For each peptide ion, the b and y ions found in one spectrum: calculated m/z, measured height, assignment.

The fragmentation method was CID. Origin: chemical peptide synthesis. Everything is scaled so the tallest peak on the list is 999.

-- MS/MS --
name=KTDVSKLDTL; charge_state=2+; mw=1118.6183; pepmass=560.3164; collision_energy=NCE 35
| Peak | Ion m/z | relative abundance | ion |
| --- | --- | --- | --- |
| 1 | 230.150 | 95 | b2 |
| 2 | 233.150 | 194 | y2 |
| 3 | 266.142 | 7 | b5^2 |
| 4 | 295.181 | 3 | y5^2 |
| 5 | 330.190 | 140 | b6^2 |
| 6 | 345.177 | 197 | b3 |
| 7 | 348.177 | 29 | y3 |
| 8 | 386.732 | 23 | b7^2 |
| 9 | 388.232 | 6 | y7^2 |
| 10 | 444.245 | 485 | b4 |
| 11 | 461.261 | 28 | y4 |
| 12 | 494.769 | 667 | b9^2 |
| 13 | 496.269 | 24 | y9^2 |
| 14 | 531.277 | 142 | b5 |
| 15 | 589.356 | 109 | y5 |
| 16 | 659.372 | 176 | b6 |
| 17 | 676.388 | 410 | y6 |
| 18 | 772.456 | 135 | b7 |
| 19 | 775.456 | 350 | y7 |
| 20 | 887.483 | 313 | b8 |
| 21 | 890.483 | 518 | y8 |
| 22 | 988.531 | 26 | b9 |
| 23 | 991.531 | 999 | y9 |

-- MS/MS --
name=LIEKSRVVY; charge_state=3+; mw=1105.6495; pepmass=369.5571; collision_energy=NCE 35
| Peak | Ion m/z | relative abundance | ion |
| --- | --- | --- | --- |
| 1 | 182.081 | 122 | y1 |
| 2 | 227.175 | 146 | b2 |
| 3 | 242.660 | 1 | b4^2 |
| 4 | 281.150 | 10 | y2 |
| 5 | 286.176 | 1 | b5^2 |
| 6 | 312.179 | 1 | y5^2 |
| 7 | 356.218 | 7 | b3 |
| 8 | 376.227 | 16 | y6^2 |
| 9 | 380.218 | 1 | y3 |
| 10 | 413.761 | 24 | b7^2 |
| 11 | 440.748 | 999 | y7^2 |
| 12 | 463.295 | 149 | b8^2 |
| 13 | 484.313 | 2 | b4 |
| 14 | 497.290 | 457 | y8^2 |
| 15 | 536.319 | 1 | y4 |
| 16 | 571.345 | 5 | b5 |
| 17 | 623.351 | 13 | y5 |
| 18 | 727.446 | 1 | b6 |
| 19 | 751.446 | 4 | y6 |
| 20 | 880.489 | 1 | y7 |

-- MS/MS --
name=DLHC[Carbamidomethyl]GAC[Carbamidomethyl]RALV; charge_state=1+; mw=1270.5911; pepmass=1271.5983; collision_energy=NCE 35
| Peak | Ion m/z | relative abundance | ion |
| --- | --- | --- | --- |
| 1 | 366.177 | 2 | b3 |
| 2 | 458.309 | 6 | y4 |
| 3 | 526.208 | 10 | b4 |
| 4 | 583.229 | 10 | b5 |
| 5 | 618.339 | 6 | y5 |
| 6 | 654.266 | 28 | b6 |
| 7 | 689.376 | 7 | y6 |
| 8 | 746.398 | 27 | y7 |
| 9 | 814.297 | 20 | b7 |
| 10 | 906.428 | 25 | y8 |
| 11 | 970.398 | 70 | b8 |
| 12 | 1041.435 | 26 | b9 |
| 13 | 1043.487 | 45 | y9 |
| 14 | 1154.519 | 62 | b10 |
| 15 | 1156.571 | 999 | y10 |

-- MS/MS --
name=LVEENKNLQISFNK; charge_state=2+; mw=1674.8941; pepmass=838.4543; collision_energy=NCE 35
| Peak | Ion m/z | relative abundance | ion |
| --- | --- | --- | --- |
| 1 | 261.156 | 118 | y2 |
| 2 | 342.202 | 67 | b3 |
| 3 | 408.224 | 215 | y3 |
| 4 | 414.217 | 10 | b7^2 |
| 5 | 425.245 | 2 | y7^2 |
| 6 | 471.245 | 68 | b4 |
| 7 | 495.256 | 999 | y4 |
| 8 | 546.314 | 59 | y9^2 |
| 9 | 585.288 | 93 | b5 |
| 10 | 591.330 | 84 | b10^2 |
| 11 | 603.336 | 76 | y10^2 |
| 12 | 608.340 | 510 | y5 |
| 13 | 634.846 | 79 | b11^2 |
| 14 | 667.857 | 312 | y11^2 |
| 15 | 708.380 | 19 | b12^2 |
| 16 | 713.383 | 117 | b6 |
| 17 | 732.378 | 510 | y12^2 |
| 18 | 736.399 | 281 | y6 |
| 19 | 765.402 | 95 | b13^2 |
| 20 | 781.912 | 215 | y13^2 |
| 21 | 827.426 | 137 | b7 |
| 22 | 849.483 | 253 | y7 |
| 23 | 940.510 | 284 | b8 |
| 24 | 963.526 | 775 | y8 |
| 25 | 1068.568 | 376 | b9 |
| 26 | 1091.621 | 318 | y9 |
| 27 | 1181.652 | 775 | b10 |
| 28 | 1205.664 | 378 | y10 |
| 29 | 1268.684 | 141 | b11 |
| 30 | 1334.706 | 162 | y11 |
| 31 | 1415.753 | 183 | b12 |
| 32 | 1463.749 | 139 | y12 |
| 33 | 1529.796 | 71 | b13 |

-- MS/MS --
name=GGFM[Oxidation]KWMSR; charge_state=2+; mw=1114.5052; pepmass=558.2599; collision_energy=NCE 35
| Peak | Ion m/z | relative abundance | ion |
| --- | --- | --- | --- |
| 1 | 175.119 | 72 | y1 |
| 2 | 262.119 | 833 | b3 |
| 3 | 262.151 | 833 | y2 |
| 4 | 269.128 | 8 | b5^2 |
| 5 | 290.139 | 9 | y4^2 |
| 6 | 354.187 | 22 | y5^2 |
| 7 | 362.168 | 164 | b6^2 |
| 8 | 393.191 | 314 | y3 |
| 9 | 409.154 | 416 | b4 |
| 10 | 427.688 | 569 | b7^2 |
| 11 | 427.704 | 569 | y6^2 |
| 12 | 471.204 | 64 | b8^2 |
| 13 | 501.238 | 528 | y7^2 |
| 14 | 529.749 | 623 | y8^2 |
| 15 | 537.249 | 376 | b5 |
| 16 | 579.271 | 145 | y4 |
| 17 | 707.366 | 297 | y5 |
| 18 | 723.328 | 999 | b6 |
| 19 | 854.369 | 434 | b7 |
| 20 | 854.401 | 434 | y6 |
| 21 | 941.401 | 93 | b8 |
| 22 | 1001.470 | 18 | y7 |
| 23 | 1058.491 | 4 | y8 |

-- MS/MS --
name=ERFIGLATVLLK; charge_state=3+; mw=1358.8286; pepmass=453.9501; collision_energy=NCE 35
| Peak | Ion m/z | relative abundance | ion |
| --- | --- | --- | --- |
| 1 | 147.113 | 54 | y1 |
| 2 | 187.144 | 20 | y3^2 |
| 3 | 217.113 | 10 | b3^2 |
| 4 | 236.678 | 15 | y4^2 |
| 5 | 260.197 | 229 | y2 |
| 6 | 273.655 | 42 | b4^2 |
| 7 | 286.151 | 10 | b2 |
| 8 | 287.202 | 165 | y5^2 |
| 9 | 302.166 | 72 | b5^2 |
| 10 | 322.721 | 479 | y6^2 |
| 11 | 358.708 | 654 | b6^2 |
| 12 | 373.281 | 256 | y3 |
| 13 | 379.263 | 160 | y7^2 |
| 14 | 394.227 | 443 | b7^2 |
| 15 | 407.773 | 172 | y8^2 |
| 16 | 433.219 | 82 | b3 |
| 17 | 444.751 | 319 | b8^2 |
| 18 | 464.315 | 6 | y9^2 |
| 19 | 472.349 | 275 | y4 |
| 20 | 494.285 | 78 | b9^2 |
| 21 | 537.850 | 19 | y10^2 |
| 22 | 546.303 | 194 | b4 |
| 23 | 550.827 | 238 | b10^2 |
| 24 | 573.397 | 857 | y5 |
| 25 | 603.325 | 397 | b5 |
| 26 | 607.369 | 166 | b11^2 |
| 27 | 644.434 | 999 | y6 |
| 28 | 716.409 | 299 | b6 |
| 29 | 757.518 | 55 | y7 |
| 30 | 787.446 | 66 | b7 |
| 31 | 814.540 | 56 | y8 |
| 32 | 888.494 | 7 | b8 |
| 33 | 987.562 | 11 | b9 |
| 34 | 1100.646 | 10 | b10 |

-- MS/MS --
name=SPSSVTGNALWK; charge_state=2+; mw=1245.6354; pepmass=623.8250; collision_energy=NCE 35
| Peak | Ion m/z | relative abundance | ion |
| --- | --- | --- | --- |
| 1 | 185.092 | 32 | b2 |
| 2 | 272.124 | 31 | b3 |
| 3 | 333.192 | 128 | y2 |
| 4 | 359.156 | 28 | b4 |
| 5 | 395.216 | 12 | y7^2 |
| 6 | 444.751 | 24 | y8^2 |
| 7 | 446.276 | 60 | y3 |
| 8 | 458.225 | 144 | b5 |
| 9 | 488.267 | 9 | y9^2 |
| 10 | 517.313 | 45 | y4 |
| 11 | 531.783 | 51 | y10^2 |
| 12 | 559.272 | 116 | b6 |
| 13 | 580.309 | 134 | y11^2 |
| 14 | 616.294 | 18 | b7 |
| 15 | 631.356 | 44 | y5 |
| 16 | 688.378 | 386 | y6 |
| 17 | 730.337 | 20 | b8 |
| 18 | 789.425 | 999 | y7 |
| 19 | 801.374 | 27 | b9 |
| 20 | 888.494 | 209 | y8 |
| 21 | 914.458 | 62 | b10 |
| 22 | 975.526 | 155 | y9 |
| 23 | 1062.558 | 153 | y10 |
| 24 | 1100.537 | 69 | b11 |
| 25 | 1159.611 | 1 | y11 |

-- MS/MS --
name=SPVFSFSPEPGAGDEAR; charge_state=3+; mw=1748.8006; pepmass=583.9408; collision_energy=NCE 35
| Peak | Ion m/z | relative abundance | ion |
| --- | --- | --- | --- |
| 1 | 175.119 | 11 | y1 |
| 2 | 185.092 | 3 | b2 |
| 3 | 188.103 | 1 | y3^2 |
| 4 | 246.156 | 23 | y2 |
| 5 | 274.127 | 4 | y5^2 |
| 6 | 284.160 | 10 | b3 |
| 7 | 309.646 | 6 | y6^2 |
| 8 | 338.156 | 3 | y7^2 |
| 9 | 375.199 | 20 | y3 |
| 10 | 386.683 | 999 | y8^2 |
| 11 | 431.229 | 10 | b4 |
| 12 | 451.204 | 8 | y9^2 |
| 13 | 490.226 | 216 | y4 |
| 14 | 499.731 | 669 | y10^2 |
| 15 | 518.261 | 9 | b5 |
| 16 | 543.247 | 118 | y11^2 |
| 17 | 547.247 | 160 | y5 |
| 18 | 618.284 | 46 | y6 |
| 19 | 660.297 | 11 | y13^2 |
| 20 | 665.329 | 58 | b6 |
| 21 | 675.306 | 51 | y7 |
| 22 | 733.831 | 15 | y14^2 |
| 23 | 752.361 | 385 | b7 |
| 24 | 772.358 | 205 | y8 |
| 25 | 783.365 | 6 | y15^2 |
| 26 | 831.892 | 12 | y16^2 |
| 27 | 849.414 | 7 | b8 |
| 28 | 901.401 | 21 | y9 |
| 29 | 978.457 | 337 | b9 |
| 30 | 998.454 | 111 | y10 |
| 31 | 1085.486 | 1 | y11 |
| 32 | 1132.531 | 3 | b11 |
| 33 | 1203.568 | 1 | b12 |
| 34 | 1260.589 | 1 | b13 |

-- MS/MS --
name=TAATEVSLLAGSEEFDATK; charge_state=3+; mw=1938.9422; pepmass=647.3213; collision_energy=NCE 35
| Peak | Ion m/z | relative abundance | ion |
| --- | --- | --- | --- |
| 1 | 244.129 | 55 | b3 |
| 2 | 248.160 | 7 | y2 |
| 3 | 291.150 | 3 | y5^2 |
| 4 | 319.198 | 10 | y3 |
| 5 | 345.177 | 39 | b4 |
| 6 | 355.671 | 15 | y6^2 |
| 7 | 420.193 | 23 | y7^2 |
| 8 | 434.225 | 47 | y4 |
| 9 | 463.709 | 39 | y8^2 |
| 10 | 474.219 | 73 | b5 |
| 11 | 492.219 | 29 | y9^2 |
| 12 | 527.738 | 63 | y10^2 |
| 13 | 581.293 | 105 | y5 |
| 14 | 584.280 | 136 | y11^2 |
| 15 | 640.822 | 48 | y12^2 |
| 16 | 660.320 | 38 | b7 |
| 17 | 684.338 | 32 | y13^2 |
| 18 | 710.336 | 62 | y6 |
| 19 | 733.872 | 56 | y14^2 |
| 20 | 773.404 | 139 | b8 |
| 21 | 798.394 | 79 | y15^2 |
| 22 | 848.917 | 177 | y16^2 |
| 23 | 884.436 | 999 | y17^2 |
| 24 | 886.488 | 116 | b9 |
| 25 | 919.955 | 116 | y18^2 |
| 26 | 926.410 | 58 | y8 |
| 27 | 957.525 | 46 | b10 |
| 28 | 983.432 | 202 | y9 |
| 29 | 1014.547 | 17 | b11 |
| 30 | 1054.469 | 58 | y10 |
| 31 | 1101.579 | 12 | b12 |
| 32 | 1167.553 | 14 | y11 |
| 33 | 1230.621 | 2 | b13 |
| 34 | 1280.637 | 1 | y12 |
| 35 | 1359.664 | 8 | b14 |
| 36 | 1367.669 | 1 | y13 |

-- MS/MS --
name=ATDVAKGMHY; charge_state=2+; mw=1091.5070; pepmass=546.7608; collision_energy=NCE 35
| Peak | Ion m/z | relative abundance | ion |
| --- | --- | --- | --- |
| 1 | 173.092 | 42 | b2 |
| 2 | 182.081 | 138 | y1 |
| 3 | 288.119 | 125 | b3 |
| 4 | 318.152 | 5 | y5^2 |
| 5 | 319.140 | 137 | y2 |
| 6 | 322.174 | 11 | b7^2 |
| 7 | 353.671 | 25 | y6^2 |
| 8 | 387.187 | 152 | b4 |
| 9 | 403.205 | 129 | y7^2 |
| 10 | 450.181 | 25 | y3 |
| 11 | 456.224 | 856 | b9^2 |
| 12 | 458.225 | 79 | b5 |
| 13 | 460.718 | 329 | y8^2 |
| 14 | 507.202 | 348 | y4 |
| 15 | 511.242 | 199 | y9^2 |
| 16 | 586.320 | 16 | b6 |
| 17 | 635.297 | 214 | y5 |
| 18 | 643.341 | 23 | b7 |
| 19 | 706.334 | 999 | y6 |
| 20 | 774.381 | 156 | b8 |
| 21 | 805.403 | 91 | y7 |
| 22 | 911.440 | 102 | b9 |
| 23 | 920.429 | 156 | y8 |
| 24 | 1021.477 | 3 | y9 |

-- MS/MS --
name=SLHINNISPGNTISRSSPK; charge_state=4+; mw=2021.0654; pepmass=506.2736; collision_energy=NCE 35
| Peak | Ion m/z | relative abundance | ion |
| --- | --- | --- | --- |
| 1 | 147.113 | 1 | y1 |
| 2 | 166.102 | 1 | y3^2 |
| 3 | 192.115 | 1 | y5^3 |
| 4 | 201.123 | 5 | b2 |
| 5 | 209.618 | 2 | y4^2 |
| 6 | 221.126 | 1 | y6^3 |
| 7 | 226.137 | 3 | b4^2 |
| 8 | 244.166 | 4 | y2 |
| 9 | 258.820 | 1 | y7^3 |
| 10 | 283.158 | 3 | b5^2 |
| 11 | 287.669 | 2 | y5^2 |
| 12 | 292.503 | 5 | y8^3 |
| 13 | 330.517 | 1 | y9^3 |
| 14 | 338.182 | 4 | b3 |
| 15 | 340.180 | 29 | b6^2 |
| 16 | 349.524 | 2 | y10^3 |
| 17 | 381.875 | 216 | y11^3 |
| 18 | 396.722 | 405 | b7^2 |
| 19 | 410.886 | 162 | y12^3 |
| 20 | 438.251 | 25 | y8^2 |
| 21 | 440.238 | 334 | b8^2 |
| 22 | 448.581 | 7 | y13^3 |
| 23 | 486.595 | 28 | y14^3 |
| 24 | 517.275 | 5 | b10^2 |
| 25 | 523.783 | 21 | y10^2 |
| 26 | 562.304 | 4 | y16^3 |
| 27 | 564.632 | 5 | b16^3 |
| 28 | 565.309 | 9 | b5 |
| 29 | 572.309 | 859 | y11^2 |
| 30 | 593.643 | 13 | b17^3 |
| 31 | 615.826 | 999 | y12^2 |
| 32 | 645.685 | 14 | y18^3 |
| 33 | 661.363 | 8 | y6 |
| 34 | 672.367 | 27 | y13^2 |
| 35 | 679.352 | 108 | b6 |
| 36 | 681.362 | 11 | b13^2 |
| 37 | 724.878 | 2 | b14^2 |
| 38 | 729.389 | 4 | y14^2 |
| 39 | 774.447 | 1 | y7 |
| 40 | 786.410 | 2 | y15^2 |
| 41 | 792.436 | 37 | b7 |
| 42 | 846.445 | 1 | b16^2 |
| 43 | 875.495 | 1 | y8 |
| 44 | 879.468 | 36 | b8 |
| 45 | 911.482 | 1 | y17^2 |
| 46 | 938.487 | 1 | b18^2 |
| 47 | 968.024 | 1 | y18^2 |
| 48 | 989.537 | 1 | y9 |
| 49 | 1230.644 | 1 | y12 |

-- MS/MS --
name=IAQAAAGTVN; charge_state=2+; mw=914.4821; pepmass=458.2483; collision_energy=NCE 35
| Peak | Ion m/z | relative abundance | ion |
| --- | --- | --- | --- |
| 1 | 133.061 | 48 | y1 |
| 2 | 185.128 | 29 | b2 |
| 3 | 232.129 | 56 | y2 |
| 4 | 313.187 | 101 | b3 |
| 5 | 333.177 | 28 | y3 |
| 6 | 384.224 | 88 | b4 |
| 7 | 390.198 | 761 | y4 |
| 8 | 461.235 | 3 | y5 |
| 9 | 526.298 | 999 | b6 |
| 10 | 532.273 | 86 | y6 |
| 11 | 583.320 | 41 | b7 |
| 12 | 603.310 | 88 | y7 |
| 13 | 684.367 | 41 | b8 |
| 14 | 731.368 | 5 | y8 |
| 15 | 783.436 | 178 | b9 |
| 16 | 802.405 | 2 | y9 |

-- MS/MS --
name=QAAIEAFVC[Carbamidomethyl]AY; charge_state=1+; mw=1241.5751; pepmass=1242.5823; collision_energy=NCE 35
| Peak | Ion m/z | relative abundance | ion |
| --- | --- | --- | --- |
| 1 | 384.224 | 12 | b4 |
| 2 | 413.149 | 42 | y3 |
| 3 | 512.217 | 36 | y4 |
| 4 | 513.267 | 34 | b5 |
| 5 | 584.304 | 83 | b6 |
| 6 | 659.286 | 64 | y5 |
| 7 | 730.323 | 110 | y6 |
| 8 | 731.372 | 279 | b7 |
| 9 | 830.441 | 633 | b8 |
| 10 | 859.365 | 156 | y7 |
| 11 | 972.450 | 139 | y8 |
| 12 | 990.471 | 476 | b9 |
| 13 | 1043.487 | 194 | y9 |
| 14 | 1061.508 | 999 | b10 |
| 15 | 1114.524 | 2 | y10 |